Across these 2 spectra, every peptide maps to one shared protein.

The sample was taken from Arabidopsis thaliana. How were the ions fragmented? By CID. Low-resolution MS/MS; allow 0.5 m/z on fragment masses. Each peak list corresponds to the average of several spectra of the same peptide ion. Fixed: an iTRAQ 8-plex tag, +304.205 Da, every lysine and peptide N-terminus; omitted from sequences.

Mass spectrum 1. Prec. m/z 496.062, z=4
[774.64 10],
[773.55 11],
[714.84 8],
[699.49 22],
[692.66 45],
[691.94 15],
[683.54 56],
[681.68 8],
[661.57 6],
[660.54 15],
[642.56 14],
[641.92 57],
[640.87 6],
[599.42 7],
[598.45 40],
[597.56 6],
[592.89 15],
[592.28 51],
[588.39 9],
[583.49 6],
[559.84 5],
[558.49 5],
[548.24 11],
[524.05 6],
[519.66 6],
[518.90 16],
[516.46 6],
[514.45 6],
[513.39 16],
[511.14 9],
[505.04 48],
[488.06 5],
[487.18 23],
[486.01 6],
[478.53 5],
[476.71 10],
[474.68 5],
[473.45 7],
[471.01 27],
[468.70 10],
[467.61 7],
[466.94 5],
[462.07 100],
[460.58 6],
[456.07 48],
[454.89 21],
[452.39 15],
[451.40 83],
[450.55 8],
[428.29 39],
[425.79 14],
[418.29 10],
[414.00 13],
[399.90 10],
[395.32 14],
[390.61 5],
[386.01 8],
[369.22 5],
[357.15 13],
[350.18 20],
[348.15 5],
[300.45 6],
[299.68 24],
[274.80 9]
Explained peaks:
y1	451.40
y2	598.45
y3	699.49
y4^2+	399.90
y5^2+	473.45
b1	418.29
b4^2+	518.90
b5^2+	592.28
b6^2+	641.92
b7^2+	692.66
b7-18^2+	683.54
y1 M+1	452.39
y2 M+1	599.42
Top candidate: IKEGFVTFK
Probability correct: 99%

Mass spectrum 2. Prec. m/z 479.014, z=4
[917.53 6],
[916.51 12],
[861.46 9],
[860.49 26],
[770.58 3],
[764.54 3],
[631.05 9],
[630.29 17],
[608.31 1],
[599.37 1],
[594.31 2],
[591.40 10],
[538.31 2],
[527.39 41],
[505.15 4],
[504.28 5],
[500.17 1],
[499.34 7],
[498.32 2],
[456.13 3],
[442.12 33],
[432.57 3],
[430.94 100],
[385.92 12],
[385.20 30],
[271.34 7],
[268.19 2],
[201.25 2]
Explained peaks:
y5	591.40
y8	860.49
y8^2+	430.94
y9^2+	499.34
y11^2+	630.29
b1	442.12
b2^2+	271.34
b4^2+	385.20
b5	916.51
b6^2+	527.39
y8 M+1	861.46
b5 M+1	917.53
Top candidate: HVLDFHPGDAFVVR
Probability correct: 99%

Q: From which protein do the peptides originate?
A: Beta carbonic anhydrase 2, chloroplastic (BCA2, P42737).

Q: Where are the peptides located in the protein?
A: IKEGFVTFK (127-135), HVLDFHPGDAFVVR (171-184).

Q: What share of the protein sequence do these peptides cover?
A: In residues: 23 of 331, or 7%.